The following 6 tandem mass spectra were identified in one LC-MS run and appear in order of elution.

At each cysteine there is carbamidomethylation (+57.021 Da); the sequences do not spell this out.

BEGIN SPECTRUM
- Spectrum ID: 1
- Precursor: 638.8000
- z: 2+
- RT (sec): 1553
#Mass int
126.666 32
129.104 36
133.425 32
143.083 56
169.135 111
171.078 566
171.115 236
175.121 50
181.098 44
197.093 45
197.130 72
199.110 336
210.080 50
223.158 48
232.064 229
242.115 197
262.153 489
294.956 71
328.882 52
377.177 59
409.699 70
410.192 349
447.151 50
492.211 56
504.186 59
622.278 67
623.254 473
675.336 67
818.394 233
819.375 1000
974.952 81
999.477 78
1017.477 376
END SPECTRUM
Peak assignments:
175.121  y1
262.153  y2
377.177  y3
492.211  y4
623.254  y5
819.375  y7
410.192  y7^2
1017.477  y9
999.477  y9-18
171.078  b2-18
242.115  b3-18
169.135  internal PV-28
171.115  internal PT-28
181.098  internal PT-18
197.130  internal PV
199.110  internal PT
Candidate sequences:
* STAPTPVMDN[+0.9840]SR (prob. 99%)
Intensity explained: 78%
Cleavages seen: 7 of 11
Precursor neutral mass: 1275.585 Da
Residues the ladder does not order: S1-A3, P4-T5, P6-V7

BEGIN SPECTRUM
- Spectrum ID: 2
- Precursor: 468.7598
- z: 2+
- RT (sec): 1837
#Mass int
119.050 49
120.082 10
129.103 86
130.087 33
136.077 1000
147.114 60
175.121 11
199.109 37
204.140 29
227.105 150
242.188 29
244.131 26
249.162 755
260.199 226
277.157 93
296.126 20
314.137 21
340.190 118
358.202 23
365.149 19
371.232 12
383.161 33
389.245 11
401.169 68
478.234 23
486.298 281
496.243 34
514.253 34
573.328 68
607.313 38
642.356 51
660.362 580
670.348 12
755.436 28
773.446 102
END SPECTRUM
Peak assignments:
147.114  y1
260.199  y2
389.245  y3
486.298  y4
573.328  y5
660.362  y6
773.446  y7
277.157  b2
129.103  y1-18
130.087  y1-17
242.188  y2-18
371.232  y3-18
642.356  y6-18
755.436  y7-18
249.162  a2
199.109  internal PE-28
227.105  internal PE
296.126  internal SPE-18
314.137  internal SPE
340.190  internal PEL
401.169  internal SSPE
136.077  imm. Y
Candidate sequences:
* YLSSPELK (prob. 99%)
Intensity explained: 92%
Cleavages seen: 7 of 7
Precursor neutral mass: 935.505 Da
Residues the ladder does not order: none

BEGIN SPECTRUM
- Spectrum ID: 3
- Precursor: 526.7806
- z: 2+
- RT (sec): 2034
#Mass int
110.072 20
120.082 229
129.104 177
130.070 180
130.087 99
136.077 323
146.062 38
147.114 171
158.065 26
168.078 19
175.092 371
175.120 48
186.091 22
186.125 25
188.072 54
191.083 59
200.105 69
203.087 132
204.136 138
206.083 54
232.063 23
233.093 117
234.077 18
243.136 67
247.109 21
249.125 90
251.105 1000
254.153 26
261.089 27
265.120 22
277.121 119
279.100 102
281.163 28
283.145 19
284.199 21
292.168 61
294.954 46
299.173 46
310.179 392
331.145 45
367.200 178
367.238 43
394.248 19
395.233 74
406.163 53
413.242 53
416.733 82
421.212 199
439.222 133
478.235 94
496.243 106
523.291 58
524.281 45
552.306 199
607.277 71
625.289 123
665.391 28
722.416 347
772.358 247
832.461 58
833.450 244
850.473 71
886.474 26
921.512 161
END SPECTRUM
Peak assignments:
147.114  y1
310.179  y2
439.222  y3
552.306  y4
665.391  y5
722.416  y6
850.473  y7
921.512  y8
203.087  b2
331.145  b3
129.104  y1-18
130.087  y1-17
292.168  y2-18
421.212  y3-18
832.461  y7-18
833.450  y7-17
416.733  y7-18^2
175.092  a2
186.091  internal QG
200.105  internal AQ
243.136  internal IE
284.199  internal GII
299.173  internal QGI
413.242  internal GIIE
136.077  imm. Y
Candidate sequences:
* MAQGIIEYK (prob. 99%)
Intensity explained: 49%
Cleavages seen: 8 of 8
Precursor neutral mass: 1051.547 Da
Residues the ladder does not order: none

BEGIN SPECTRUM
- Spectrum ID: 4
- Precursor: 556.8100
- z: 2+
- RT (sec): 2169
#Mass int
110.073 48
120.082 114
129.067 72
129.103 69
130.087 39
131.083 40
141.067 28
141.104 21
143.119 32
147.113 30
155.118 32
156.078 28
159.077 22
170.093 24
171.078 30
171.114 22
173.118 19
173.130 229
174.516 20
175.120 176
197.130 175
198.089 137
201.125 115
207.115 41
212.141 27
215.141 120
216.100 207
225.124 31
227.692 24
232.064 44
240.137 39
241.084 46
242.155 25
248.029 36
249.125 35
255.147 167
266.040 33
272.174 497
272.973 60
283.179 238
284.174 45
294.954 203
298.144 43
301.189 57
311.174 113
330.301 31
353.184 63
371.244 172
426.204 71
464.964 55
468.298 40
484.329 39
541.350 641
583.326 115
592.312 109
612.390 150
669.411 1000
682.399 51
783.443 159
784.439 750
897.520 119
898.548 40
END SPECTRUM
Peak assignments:
175.120  y1
272.174  y2
371.244  y3
484.329  y4
541.350  y5
612.390  y6
669.411  y7
784.439  y8
897.520  y9
129.067  b2
216.100  b3
255.147  y2-17
198.089  b3-18
311.174  b4-18
426.204  b5-18
143.119  internal GL-28
171.114  internal GL
173.130  internal SL-28
197.130  internal VP
201.125  internal SL
Candidate sequences:
* AGSLN[+0.9840]GAGLVPR (prob. 99%)
Intensity explained: 67%
Cleavages seen: 10 of 11
Precursor neutral mass: 1111.605 Da
Residues the ladder does not order: A1-G2

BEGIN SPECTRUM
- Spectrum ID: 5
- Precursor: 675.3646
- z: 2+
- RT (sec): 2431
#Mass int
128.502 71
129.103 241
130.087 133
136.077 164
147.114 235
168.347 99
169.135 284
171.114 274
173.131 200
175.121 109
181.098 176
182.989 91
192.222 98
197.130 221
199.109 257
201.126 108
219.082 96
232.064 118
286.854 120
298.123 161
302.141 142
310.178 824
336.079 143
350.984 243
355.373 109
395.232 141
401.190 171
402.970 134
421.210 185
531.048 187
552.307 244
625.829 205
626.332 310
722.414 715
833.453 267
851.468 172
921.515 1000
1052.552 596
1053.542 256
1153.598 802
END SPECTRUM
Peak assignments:
147.114  y1
310.178  y2
552.307  y4
722.414  y6
921.515  y8
1052.552  y9
1153.598  y10
625.829  y11^2
197.130  b2
129.103  y1-18
130.087  y1-17
421.210  y3-18
833.453  y7-17
169.135  a2
171.114  internal GI
181.098  internal PT-18
199.109  internal PT
401.190  internal PTMA
136.077  imm. Y
626.332  y11^2 13C
Candidate sequences:
* VPTMAQGIIEYK (prob. 99%)
Intensity explained: 72%
Cleavages seen: 8 of 11
Precursor neutral mass: 1348.715 Da
Residues the ladder does not order: A5-Q6, G7-I8, I9-E10

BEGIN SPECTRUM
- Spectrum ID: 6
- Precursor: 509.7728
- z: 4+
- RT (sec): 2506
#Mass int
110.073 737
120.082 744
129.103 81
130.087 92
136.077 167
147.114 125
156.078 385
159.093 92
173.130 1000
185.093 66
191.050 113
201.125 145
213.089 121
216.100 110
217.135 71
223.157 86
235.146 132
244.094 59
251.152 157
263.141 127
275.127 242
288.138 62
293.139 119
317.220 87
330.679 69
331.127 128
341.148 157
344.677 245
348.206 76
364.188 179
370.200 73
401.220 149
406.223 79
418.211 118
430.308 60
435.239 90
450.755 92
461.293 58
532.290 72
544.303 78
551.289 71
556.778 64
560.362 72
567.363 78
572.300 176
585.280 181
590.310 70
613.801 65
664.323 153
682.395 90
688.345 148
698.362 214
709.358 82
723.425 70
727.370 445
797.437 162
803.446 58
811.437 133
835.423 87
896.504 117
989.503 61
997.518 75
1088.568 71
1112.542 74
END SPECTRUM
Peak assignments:
156.078  y1
293.139  y2
406.223  y3
136.077  y3^3
727.370  y6
364.188  y6^2
989.503  y8
1088.568  y9
401.220  y10^3
585.280  b5
698.362  b6
835.423  b7
418.211  b7^2
275.127  y2-18
709.358  y6-18
217.135  a2
341.148  internal PDQ
348.206  internal PIH
435.239  internal PSHL
461.293  internal PIHI
551.289  internal PDQPI
560.362  internal PIHIV
572.300  internal PSHLH
688.345  internal PDQPIH
723.425  internal PIHIVY
110.073  imm. H
120.082  imm. F
Candidate sequences:
* FPDQPIHIVYVPSHLHH (prob. 99%)
Intensity explained: 52%
Cleavages seen: 9 of 16
Precursor neutral mass: 2035.062 Da
Residues the ladder does not order: F1-P5, Y10-V11, P12-H14

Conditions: The sample material stems from Homo sapiens. Fragmentation = HCD.